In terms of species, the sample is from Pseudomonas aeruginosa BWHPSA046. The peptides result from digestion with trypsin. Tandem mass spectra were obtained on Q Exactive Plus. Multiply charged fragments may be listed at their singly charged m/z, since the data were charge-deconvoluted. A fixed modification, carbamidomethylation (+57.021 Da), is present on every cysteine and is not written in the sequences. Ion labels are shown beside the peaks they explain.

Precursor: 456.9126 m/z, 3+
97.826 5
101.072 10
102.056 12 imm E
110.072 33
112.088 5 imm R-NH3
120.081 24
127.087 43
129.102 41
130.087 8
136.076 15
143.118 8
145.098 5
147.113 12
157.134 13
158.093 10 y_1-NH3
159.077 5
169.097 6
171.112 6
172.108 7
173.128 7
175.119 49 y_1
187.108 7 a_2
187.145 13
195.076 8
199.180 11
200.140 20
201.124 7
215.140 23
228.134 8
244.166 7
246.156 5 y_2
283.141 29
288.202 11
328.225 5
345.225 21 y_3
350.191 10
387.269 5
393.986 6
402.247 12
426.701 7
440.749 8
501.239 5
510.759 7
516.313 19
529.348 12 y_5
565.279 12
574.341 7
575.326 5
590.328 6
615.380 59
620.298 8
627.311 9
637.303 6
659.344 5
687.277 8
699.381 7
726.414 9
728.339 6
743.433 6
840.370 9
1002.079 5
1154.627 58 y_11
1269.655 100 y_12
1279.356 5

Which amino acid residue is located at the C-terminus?
Arginine, i.e. R.

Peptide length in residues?
13 residues long.

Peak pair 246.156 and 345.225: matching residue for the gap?
The peaks are 99.069 apart, matching valine (V) with residue mass 99.068.

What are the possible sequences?
VDGREPGEAIVAR - 99%

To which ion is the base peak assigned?
Identity of m/z 1269.655: y_12 - the last 12 residues (DGREPGEAIVAR), charge 1+.

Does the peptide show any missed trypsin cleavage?
1 altogether: after R4.

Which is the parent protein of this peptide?
Beta-lactamase family protein (F7R07_21730, A0A643EHG7), residues 183 to 195 (shared; other genes: 7).

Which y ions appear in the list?
y1, y2, y3, y5, y11 and y12.